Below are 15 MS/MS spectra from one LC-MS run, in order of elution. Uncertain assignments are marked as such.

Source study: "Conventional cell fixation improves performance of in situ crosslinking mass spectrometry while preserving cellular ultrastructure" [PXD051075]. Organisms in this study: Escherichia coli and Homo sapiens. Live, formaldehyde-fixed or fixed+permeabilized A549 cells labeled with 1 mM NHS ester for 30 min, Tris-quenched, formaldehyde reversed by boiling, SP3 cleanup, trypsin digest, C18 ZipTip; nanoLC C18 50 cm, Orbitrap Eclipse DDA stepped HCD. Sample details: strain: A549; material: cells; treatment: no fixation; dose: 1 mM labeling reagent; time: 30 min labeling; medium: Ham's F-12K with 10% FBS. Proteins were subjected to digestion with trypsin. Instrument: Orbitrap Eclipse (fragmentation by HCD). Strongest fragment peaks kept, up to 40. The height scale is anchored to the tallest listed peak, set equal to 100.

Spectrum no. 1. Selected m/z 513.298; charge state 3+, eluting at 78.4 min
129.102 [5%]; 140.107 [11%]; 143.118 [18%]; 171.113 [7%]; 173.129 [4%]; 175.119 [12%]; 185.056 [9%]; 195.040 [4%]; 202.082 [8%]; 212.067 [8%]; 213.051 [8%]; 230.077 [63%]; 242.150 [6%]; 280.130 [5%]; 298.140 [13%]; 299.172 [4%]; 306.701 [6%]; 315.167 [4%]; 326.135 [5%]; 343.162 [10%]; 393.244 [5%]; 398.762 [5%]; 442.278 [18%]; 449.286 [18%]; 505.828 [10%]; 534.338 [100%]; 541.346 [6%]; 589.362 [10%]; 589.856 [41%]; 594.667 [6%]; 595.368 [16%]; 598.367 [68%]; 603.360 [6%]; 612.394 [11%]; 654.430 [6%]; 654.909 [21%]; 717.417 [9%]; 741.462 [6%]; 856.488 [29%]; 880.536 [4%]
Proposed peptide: DNIQGITK[Propionyl]PAIRR
Probability correct: 90%
Next best: none in contention
Elemental formula: C66H116N22O20
Order taken from the database: D1-N2, P9-R12
Ion assignments: 143.118 is internal-GI-CO | 171.113 is internal-GI | 175.119 is y1 | 202.082 is a2 | 212.067 is b2-H2O | 213.051 is b2-NH3 | 230.077 is b2 | 242.150 is internal-IQ | 299.172 is internal-IQG | 306.701 is y5^2 | 315.167 is a3 | 326.135 is b3-NH3 | 343.162 is b3 | 398.762 is y6^2 | 449.286 is y7^2 | 505.828 is y8^2 | 534.338 is y9^2 | 589.362 is y10-H2O^2 | 589.856 is y10-NH3^2 | 595.368 is y5-NH3 | 598.367 is y10^2 | 612.394 is y5 | 654.909 is y11^2 | 880.536 is y7-NH3

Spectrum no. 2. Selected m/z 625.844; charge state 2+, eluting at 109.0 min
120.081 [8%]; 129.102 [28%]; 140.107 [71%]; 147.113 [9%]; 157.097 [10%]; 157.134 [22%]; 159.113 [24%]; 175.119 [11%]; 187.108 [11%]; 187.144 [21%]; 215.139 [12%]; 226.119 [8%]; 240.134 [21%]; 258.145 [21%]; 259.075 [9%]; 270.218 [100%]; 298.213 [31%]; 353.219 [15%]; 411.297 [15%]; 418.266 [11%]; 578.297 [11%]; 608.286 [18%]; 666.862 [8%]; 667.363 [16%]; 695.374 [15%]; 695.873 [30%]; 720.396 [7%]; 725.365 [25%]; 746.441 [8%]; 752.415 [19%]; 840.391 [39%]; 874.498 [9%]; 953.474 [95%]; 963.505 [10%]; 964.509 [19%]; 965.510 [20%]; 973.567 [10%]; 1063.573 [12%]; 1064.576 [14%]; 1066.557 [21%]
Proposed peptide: K[Propionyl]LLDFC[Carbamidomethyl]K[Propionyl]SK
Probability correct: 90%
Next best: none in contention
Elemental formula: C57H95N13O16S
Order taken from the database: K7-S8
Ion assignments: 120.081 is imm F | 129.102 is y1-H2O | 147.113 is y1 | 157.134 is a1 | 270.218 is a2 | 298.213 is b2 | 411.297 is b3 | 418.266 is y3 | 578.297 is y4 | 725.365 is y5 | 840.391 is y6 | 953.474 is y7 | 1066.557 is y8

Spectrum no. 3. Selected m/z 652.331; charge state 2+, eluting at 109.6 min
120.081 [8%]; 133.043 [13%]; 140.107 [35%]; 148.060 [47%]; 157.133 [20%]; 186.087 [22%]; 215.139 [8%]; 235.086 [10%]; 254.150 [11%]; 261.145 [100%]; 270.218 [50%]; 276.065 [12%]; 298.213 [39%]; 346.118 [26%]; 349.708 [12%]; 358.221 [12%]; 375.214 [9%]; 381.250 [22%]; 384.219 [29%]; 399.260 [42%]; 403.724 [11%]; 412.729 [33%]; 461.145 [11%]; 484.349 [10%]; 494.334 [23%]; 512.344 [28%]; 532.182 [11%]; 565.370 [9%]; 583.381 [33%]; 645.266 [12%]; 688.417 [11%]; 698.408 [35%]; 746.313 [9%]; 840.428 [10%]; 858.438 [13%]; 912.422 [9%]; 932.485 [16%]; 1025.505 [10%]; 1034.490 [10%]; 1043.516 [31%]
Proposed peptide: [Propionyl]-KITIADC[Carbamidomethyl]GQLE
Probability correct: 50%
Next best: K[Propionyl]ITIADC[Carbamidomethyl]GQLE, probability 35%
Ion assignments for the first candidate: 133.043 is imm C(cam) | 148.060 is y1 | 157.133 is a1 | 186.087 is internal-GQ | 215.139 is internal-IT | 261.145 is y2 | 270.218 is a2 | 276.065 is internal-DC[Carbamidomethyl] | 298.213 is b2 | 346.118 is internal-C[Carbamidomethyl]GQ | 349.708 is b6^2 | 381.250 is b3-H2O | 399.260 is b3 | 461.145 is internal-DC[Carbamidomethyl]GQ | 484.349 is a4 | 494.334 is b4-H2O | 512.344 is b4 | 565.370 is b5-H2O | 583.381 is b5 | 698.408 is b6 | 840.428 is b7-H2O | 858.438 is b7 | 1025.505 is b9-H2O | 1043.516 is b9

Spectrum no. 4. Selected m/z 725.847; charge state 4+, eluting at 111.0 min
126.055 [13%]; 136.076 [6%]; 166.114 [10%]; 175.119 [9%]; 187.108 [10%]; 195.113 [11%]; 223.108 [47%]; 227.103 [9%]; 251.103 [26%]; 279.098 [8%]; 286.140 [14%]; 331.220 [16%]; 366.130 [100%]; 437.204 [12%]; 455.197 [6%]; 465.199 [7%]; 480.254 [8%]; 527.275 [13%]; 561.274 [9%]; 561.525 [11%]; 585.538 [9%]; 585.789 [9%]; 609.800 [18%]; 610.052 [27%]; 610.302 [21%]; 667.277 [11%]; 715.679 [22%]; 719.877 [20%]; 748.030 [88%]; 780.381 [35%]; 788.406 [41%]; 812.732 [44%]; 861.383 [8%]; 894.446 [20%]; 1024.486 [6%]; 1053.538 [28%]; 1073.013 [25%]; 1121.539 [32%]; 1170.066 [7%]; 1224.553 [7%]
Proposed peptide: SYDVPPPPMEPDHPFYSNISK[Propionyl]DRR
Probability correct: 85%
Next best: none in contention
Elemental formula: C130H190N34O40S
Order taken from the database: S1-Y2, M9-E10, P11-D12, P14-D22
Ion assignments: 136.076 is imm Y | 166.114 is y2^2 | 175.119 is y1 | 195.113 is internal-PP | 223.108 is a2 | 227.103 is internal-EP | 251.103 is b2 | 279.098 is internal-YD | 331.220 is y2 | 366.130 is b3 | 437.204 is a4 | 455.197 is internal-PPME | 465.199 is b4 | 480.254 is y11^3 | 667.277 is internal-PPMEPD | 715.679 is y17^3 | 719.877 is y11^2 | 748.030 is y18^3 | 780.381 is y19^3 | 788.406 is y12^2 | 812.732 is y20^3 | 894.446 is y14^2 | 1024.486 is y16^2 | 1073.013 is y17^2 | 1121.539 is y18^2 | 1170.066 is y19^2

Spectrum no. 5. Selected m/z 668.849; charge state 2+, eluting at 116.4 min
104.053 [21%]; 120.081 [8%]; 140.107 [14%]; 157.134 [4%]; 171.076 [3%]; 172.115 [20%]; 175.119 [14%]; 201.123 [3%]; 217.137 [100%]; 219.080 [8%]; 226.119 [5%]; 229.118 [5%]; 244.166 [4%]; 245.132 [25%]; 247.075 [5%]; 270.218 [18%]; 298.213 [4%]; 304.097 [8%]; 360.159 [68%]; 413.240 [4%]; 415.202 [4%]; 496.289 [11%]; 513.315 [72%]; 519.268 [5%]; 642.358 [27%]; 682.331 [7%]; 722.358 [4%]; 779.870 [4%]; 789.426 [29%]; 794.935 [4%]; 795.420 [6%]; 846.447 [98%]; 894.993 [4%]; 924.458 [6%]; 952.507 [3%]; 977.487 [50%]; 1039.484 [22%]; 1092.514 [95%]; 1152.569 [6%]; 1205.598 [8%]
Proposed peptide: K[Propionyl]LDELYGTWR
Probability correct: 35%
Next best: none in contention
Ion assignments: 157.134 is a1 | 175.119 is y1 | 270.218 is a2 | 298.213 is b2 | 413.240 is b3 | 519.268 is y4 | 682.331 is y5 | 795.420 is y6 | 924.458 is y7 | 1039.484 is y8 | 1152.569 is y9

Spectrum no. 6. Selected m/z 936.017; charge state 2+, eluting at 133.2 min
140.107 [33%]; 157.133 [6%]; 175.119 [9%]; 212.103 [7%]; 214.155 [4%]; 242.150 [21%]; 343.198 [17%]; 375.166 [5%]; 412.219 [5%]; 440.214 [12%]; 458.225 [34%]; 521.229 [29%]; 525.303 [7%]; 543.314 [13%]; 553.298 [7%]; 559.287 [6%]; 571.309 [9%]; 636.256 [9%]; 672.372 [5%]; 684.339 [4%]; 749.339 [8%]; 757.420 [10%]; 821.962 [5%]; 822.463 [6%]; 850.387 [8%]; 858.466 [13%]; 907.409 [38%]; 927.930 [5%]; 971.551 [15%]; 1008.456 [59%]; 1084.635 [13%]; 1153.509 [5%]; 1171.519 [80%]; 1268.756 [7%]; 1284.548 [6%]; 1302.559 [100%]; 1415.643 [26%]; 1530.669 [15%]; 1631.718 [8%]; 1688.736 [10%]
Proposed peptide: EVPNYK[Propionyl]LITPAVVSER
Probability correct: 40%
Next best: none in contention
Ion assignments: 175.119 is y1 | 412.219 is a4 | 440.214 is b4 | 757.420 is y7 | 821.962 is y14^2 | 822.463 is y14^2 iso1 | 858.466 is y8 | 971.551 is y9 | 1084.635 is y10 | 1268.756 is y11

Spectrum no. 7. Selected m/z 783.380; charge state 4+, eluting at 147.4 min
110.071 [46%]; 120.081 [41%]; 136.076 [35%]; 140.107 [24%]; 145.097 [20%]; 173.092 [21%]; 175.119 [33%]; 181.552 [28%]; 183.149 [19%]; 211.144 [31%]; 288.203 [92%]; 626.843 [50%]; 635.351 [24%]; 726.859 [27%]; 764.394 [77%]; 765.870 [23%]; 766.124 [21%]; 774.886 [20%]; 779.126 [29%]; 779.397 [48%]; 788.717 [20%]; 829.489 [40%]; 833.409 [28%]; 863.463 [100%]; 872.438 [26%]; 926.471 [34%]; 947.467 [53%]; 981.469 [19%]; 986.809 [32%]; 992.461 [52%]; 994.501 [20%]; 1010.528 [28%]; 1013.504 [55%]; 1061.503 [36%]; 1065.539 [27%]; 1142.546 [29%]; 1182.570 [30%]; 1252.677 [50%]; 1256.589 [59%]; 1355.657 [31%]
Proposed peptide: ATAGDTHLGGEDFDNRLVNHFVEEFK[Propionyl]R
Probability correct: 40%
Next best: none in contention
Ion assignments: 110.071 is imm H | 120.081 is imm F | 145.097 is a2 | 173.092 is b2 | 175.119 is y1 | 635.351 is y4 | 764.394 is y5 | 779.126 is parent-NH3^4 | 788.717 is y19^3 | 863.463 is y6 | 986.809 is y25^3 | 992.461 is b19^2 | 994.501 is y15-H2O^2 | 1010.528 is y7 | 1182.570 is y19^2

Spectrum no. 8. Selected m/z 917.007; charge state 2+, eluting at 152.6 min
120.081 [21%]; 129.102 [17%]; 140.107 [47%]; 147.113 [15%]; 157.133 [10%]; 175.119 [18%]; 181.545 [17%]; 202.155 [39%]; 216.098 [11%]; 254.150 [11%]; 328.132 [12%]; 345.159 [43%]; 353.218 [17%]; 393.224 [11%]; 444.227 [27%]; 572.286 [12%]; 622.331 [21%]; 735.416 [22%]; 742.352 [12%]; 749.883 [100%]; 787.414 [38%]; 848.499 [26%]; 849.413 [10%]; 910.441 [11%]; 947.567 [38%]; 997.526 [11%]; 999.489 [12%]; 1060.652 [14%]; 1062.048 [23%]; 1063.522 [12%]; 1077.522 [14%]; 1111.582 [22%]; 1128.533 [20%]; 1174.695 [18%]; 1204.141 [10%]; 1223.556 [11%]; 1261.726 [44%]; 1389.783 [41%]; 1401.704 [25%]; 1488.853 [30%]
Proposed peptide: K[Propionyl]C[Carbamidomethyl]VQSNIVLLTQAFR
Probability correct: 85%
Next best: none in contention
Elemental formula: C81H137N23O23S
Order taken from the database: K1-C2, T11-Q12, A13-F14
Ion assignments: 120.081 is imm F | 157.133 is a1 | 175.119 is y1 | 216.098 is internal-QS | 328.132 is b2-NH3 | 345.159 is b2 | 393.224 is y3 | 444.227 is b3 | 572.286 is b4 | 622.331 is y5 | 735.416 is y6 | 848.499 is y7 | 947.567 is y8 | 1060.652 is y9 | 1174.695 is y10 | 1261.726 is y11 | 1389.783 is y12 | 1488.853 is y13

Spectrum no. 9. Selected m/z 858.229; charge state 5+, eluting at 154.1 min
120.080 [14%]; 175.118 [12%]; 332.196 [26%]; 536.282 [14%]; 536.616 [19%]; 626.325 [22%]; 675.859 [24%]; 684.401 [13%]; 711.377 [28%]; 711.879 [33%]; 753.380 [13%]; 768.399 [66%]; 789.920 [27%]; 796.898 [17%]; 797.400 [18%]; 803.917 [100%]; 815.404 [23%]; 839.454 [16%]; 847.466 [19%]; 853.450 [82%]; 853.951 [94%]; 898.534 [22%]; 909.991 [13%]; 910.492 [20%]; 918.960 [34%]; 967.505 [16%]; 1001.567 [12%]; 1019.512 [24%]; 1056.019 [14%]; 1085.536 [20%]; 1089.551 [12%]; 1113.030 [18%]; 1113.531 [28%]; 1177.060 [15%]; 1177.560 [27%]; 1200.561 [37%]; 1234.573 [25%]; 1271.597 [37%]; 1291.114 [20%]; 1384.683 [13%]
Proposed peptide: K[Propionyl]PRPTRAEGSDVANAVLDGADC[Carbamidomethyl]IMLSGETAKGDYPLEAVR selected as M+1
Probability correct: 25%
Next best: [Propionyl]-KPRPTRAEGSDVANAVLDGADC[Carbamidomethyl]IMLSGETAKGDYPLEAVR selected as M+1, probability 15%
Ion assignments for the first candidate: 175.118 is y1 | 536.282 is b15^3 | 536.616 is b15^3 iso1 | 626.325 is b11^2 | 675.859 is b12^2 | 684.401 is y6 | 711.377 is b13^2 | 711.879 is b13^2 iso1 | 753.380 is y14^2 | 768.399 is b14^2 | 796.898 is y15^2 | 797.400 is y15^2 iso1 | 803.917 is b15^2 | 847.466 is y7 | 853.450 is b16^2 | 853.951 is b16^2 iso1 | 909.991 is b17^2 | 910.492 is b17^2 iso1 | 918.960 is y17^2 | 967.505 is b18^2 | 1019.512 is y9 | 1113.030 is y20^2 | 1113.531 is y20^2 iso1 | 1177.060 is y22^2 | 1177.560 is y22^2 iso1 | 1234.573 is y23^2 | 1291.114 is b24^2

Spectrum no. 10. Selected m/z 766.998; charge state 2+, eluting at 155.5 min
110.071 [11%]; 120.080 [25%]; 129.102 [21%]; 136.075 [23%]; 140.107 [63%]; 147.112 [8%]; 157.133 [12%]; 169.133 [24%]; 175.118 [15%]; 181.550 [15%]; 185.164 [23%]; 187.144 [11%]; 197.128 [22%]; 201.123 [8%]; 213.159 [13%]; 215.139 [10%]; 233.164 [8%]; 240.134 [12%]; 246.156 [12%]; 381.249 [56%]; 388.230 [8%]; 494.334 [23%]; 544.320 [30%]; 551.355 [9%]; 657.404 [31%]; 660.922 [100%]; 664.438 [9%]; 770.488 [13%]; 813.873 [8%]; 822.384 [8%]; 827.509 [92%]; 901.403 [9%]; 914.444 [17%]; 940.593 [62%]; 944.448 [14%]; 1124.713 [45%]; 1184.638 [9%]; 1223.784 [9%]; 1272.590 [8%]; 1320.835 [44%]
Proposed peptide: VIPVK[Propionyl]LGIIGVVNR
Probability correct: 90%
Next best: none in contention
Elemental formula: C72H129N19O17
Order taken from the database: V1-I2, G10-V11, V12-N13
Ion assignments: 169.133 is internal-PV-CO | 175.118 is y1 | 185.164 is a2 | 197.128 is internal-PV | 213.159 is b2 | 381.249 is internal-PVK[Propionyl] | 388.230 is y3 | 494.334 is internal-IPVK[Propionyl] | 544.320 is y5 | 551.355 is internal-PVK[Propionyl]LG | 657.404 is y6 | 660.922 is y12^2 | 664.438 is internal-PVK[Propionyl]LGI | 770.488 is y7 | 827.509 is y8 | 940.593 is y9 | 1124.713 is y10 | 1223.784 is y11 | 1320.835 is y12

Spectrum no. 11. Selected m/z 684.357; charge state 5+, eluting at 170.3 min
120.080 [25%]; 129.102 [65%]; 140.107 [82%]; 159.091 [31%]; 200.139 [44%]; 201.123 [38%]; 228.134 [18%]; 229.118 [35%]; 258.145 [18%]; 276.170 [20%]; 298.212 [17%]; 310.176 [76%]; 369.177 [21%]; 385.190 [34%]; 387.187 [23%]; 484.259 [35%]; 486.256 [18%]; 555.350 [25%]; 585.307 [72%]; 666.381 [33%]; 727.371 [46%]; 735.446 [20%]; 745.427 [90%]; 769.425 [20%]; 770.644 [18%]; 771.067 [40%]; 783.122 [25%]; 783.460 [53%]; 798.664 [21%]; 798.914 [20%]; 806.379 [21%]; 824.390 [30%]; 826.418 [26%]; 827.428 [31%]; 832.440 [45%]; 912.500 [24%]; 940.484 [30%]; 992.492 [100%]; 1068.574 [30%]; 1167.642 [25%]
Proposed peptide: NIIHGSDSVKSAEK[Propionyl]EISLWFKPEELVDYK
Probability correct: 25%
Next best: NIIHGSDSVK[Propionyl]SAEKEISLWFKPEELVDYK, probability 15%
Ion assignments for the first candidate: 120.080 is imm F | 129.102 is y1-H2O | 159.091 is imm W | 200.139 is a2 | 228.134 is b2 | 310.176 is y2 | 727.371 is y11^2 | 806.379 is b8-H2O | 824.390 is b8 | 826.418 is b15^2 | 827.428 is y13^2 | 832.440 is y20^3 | 992.492 is y8

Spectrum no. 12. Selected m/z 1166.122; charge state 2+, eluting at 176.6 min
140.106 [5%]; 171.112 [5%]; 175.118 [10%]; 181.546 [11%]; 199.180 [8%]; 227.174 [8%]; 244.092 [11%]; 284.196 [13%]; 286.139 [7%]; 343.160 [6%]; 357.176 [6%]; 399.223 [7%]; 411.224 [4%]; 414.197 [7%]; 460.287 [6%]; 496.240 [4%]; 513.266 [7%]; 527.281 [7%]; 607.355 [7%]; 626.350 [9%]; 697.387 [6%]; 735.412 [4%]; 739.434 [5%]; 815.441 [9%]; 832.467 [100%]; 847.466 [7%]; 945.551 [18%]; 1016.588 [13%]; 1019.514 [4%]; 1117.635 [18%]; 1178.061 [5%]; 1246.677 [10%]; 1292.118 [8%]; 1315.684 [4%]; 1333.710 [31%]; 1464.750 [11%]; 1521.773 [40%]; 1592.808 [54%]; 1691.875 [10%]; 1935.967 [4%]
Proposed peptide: IIGLDQVAGMSETALPGAFK[Propionyl]TR
Probability correct: 90%
Next best: none in contention
Elemental formula: C103H171N27O32S
Order taken from the database: L4-Q6, G17-A18, K20-T21
Ion assignments: 171.112 is internal-IG | 175.118 is y1 | 199.180 is a2 | 227.174 is b2 | 244.092 is internal-DQ | 284.196 is b3 | 286.139 is internal-GLD | 343.160 is internal-DQV | 357.176 is internal-LDQ | 399.223 is internal-IGLD | 414.197 is internal-GLDQ | 460.287 is y3 | 607.355 is y4 | 735.412 is y6 | 739.434 is b7 | 815.441 is y7-NH3 | 832.467 is y7 | 945.551 is y8 | 1016.588 is y9 | 1117.635 is y10 | 1246.677 is y11 | 1333.710 is y12 | 1464.750 is y13 | 1521.773 is y14 | 1592.808 is y15 | 1691.875 is y16

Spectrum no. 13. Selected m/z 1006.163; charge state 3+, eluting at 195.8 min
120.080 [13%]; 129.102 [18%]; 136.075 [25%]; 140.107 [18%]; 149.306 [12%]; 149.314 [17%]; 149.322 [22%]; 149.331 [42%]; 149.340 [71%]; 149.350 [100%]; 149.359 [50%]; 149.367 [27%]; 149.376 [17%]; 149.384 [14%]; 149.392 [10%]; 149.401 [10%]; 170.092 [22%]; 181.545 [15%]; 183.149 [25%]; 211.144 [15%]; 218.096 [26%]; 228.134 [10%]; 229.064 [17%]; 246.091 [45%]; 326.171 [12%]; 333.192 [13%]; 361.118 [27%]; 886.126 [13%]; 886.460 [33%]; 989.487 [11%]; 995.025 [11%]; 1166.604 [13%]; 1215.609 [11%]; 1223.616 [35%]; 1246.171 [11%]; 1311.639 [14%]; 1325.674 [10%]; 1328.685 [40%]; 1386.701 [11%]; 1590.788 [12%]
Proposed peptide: NMDPLNDN[Deamidated]IATLLHQSSDKFVSELWK
Probability correct: 65%
Next best: NMDPLN[Deamidated]DNIATLLHQSSDKFVSELWK, probability 20%
Ion assignments for the first candidate: 120.080 is imm F | 129.102 is y1-H2O | 218.096 is a2 | 229.064 is b2-NH3 | 246.091 is b2 | 326.171 is internal-DPL | 333.192 is y2 | 361.118 is b3 | 886.126 is y23^3 | 886.460 is y23^3 iso1 | 995.025 is y17^2 | 1166.604 is y20^2 | 1223.616 is y21^2 | 1325.674 is y11 | 1328.685 is y23^2 | 1590.788 is y13

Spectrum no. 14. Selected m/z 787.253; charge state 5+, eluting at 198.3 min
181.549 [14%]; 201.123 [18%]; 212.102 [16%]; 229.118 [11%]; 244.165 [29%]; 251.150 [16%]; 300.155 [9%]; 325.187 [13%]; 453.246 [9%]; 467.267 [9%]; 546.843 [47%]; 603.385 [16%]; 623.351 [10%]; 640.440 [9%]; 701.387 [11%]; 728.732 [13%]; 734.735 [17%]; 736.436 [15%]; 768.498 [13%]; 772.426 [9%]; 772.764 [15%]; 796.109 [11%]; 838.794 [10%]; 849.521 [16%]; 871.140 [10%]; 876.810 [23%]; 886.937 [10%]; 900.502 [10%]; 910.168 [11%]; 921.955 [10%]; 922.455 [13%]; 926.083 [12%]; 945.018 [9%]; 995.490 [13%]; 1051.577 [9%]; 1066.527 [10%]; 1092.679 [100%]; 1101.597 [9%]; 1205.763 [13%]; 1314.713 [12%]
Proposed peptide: HLQLAVRN[Deamidated]DEELNKLLGGVTIAQGGVLPNIQAVLLPK
Probability correct: 65%
Next best: HLQLAVRNDEELN[Deamidated]KLLGGVTIAQGGVLPNIQAVLLPK, probability 20%; HLQ[Deamidated]LAVRNDEELNKLLGGVTIAQGGVLPNIQAVLLPK, probability 5%
Ion assignments for the first candidate: 201.123 is internal-VT | 212.102 is internal-PN | 244.165 is y2 | 251.150 is b2 | 325.187 is internal-LPN | 453.246 is internal-PNIQ | 467.267 is b8^2 | 546.843 is y10^2 | 603.385 is y11^2 | 623.351 is internal-PNIQAV | 640.440 is y6 | 734.735 is b20^3 | 768.498 is y7 | 772.426 is b21^3 | 772.764 is b21^3 iso1 | 796.109 is b22^3 | 838.794 is b23^3 | 876.810 is b25^3 | 1092.679 is y10 | 1101.597 is b20^2 | 1205.763 is y11 | 1314.713 is b25^2

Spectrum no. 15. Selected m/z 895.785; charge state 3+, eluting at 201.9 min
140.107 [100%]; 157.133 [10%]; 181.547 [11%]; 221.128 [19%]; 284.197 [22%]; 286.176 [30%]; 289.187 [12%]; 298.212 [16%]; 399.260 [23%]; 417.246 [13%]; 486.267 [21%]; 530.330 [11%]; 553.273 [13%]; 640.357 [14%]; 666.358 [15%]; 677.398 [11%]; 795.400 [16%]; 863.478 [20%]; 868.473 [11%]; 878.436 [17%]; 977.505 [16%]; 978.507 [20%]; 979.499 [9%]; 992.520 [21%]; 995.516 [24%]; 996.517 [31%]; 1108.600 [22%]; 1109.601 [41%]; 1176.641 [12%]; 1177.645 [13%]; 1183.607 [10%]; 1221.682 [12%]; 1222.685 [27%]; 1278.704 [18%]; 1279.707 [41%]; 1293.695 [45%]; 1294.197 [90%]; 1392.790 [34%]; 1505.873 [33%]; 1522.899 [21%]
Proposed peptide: TFTTQETITNAETAK[Propionyl]EWFLQAAK
Probability correct: 40%
Next best: none in contention
Ion assignments: 221.128 is a2 | 289.187 is y3 | 417.246 is y4 | 530.330 is y5 | 666.358 is y11-NH3^2 | 677.398 is y6 | 863.478 is y7 | 992.520 is y8 | 1176.641 is y9 | 1177.645 is y9 iso1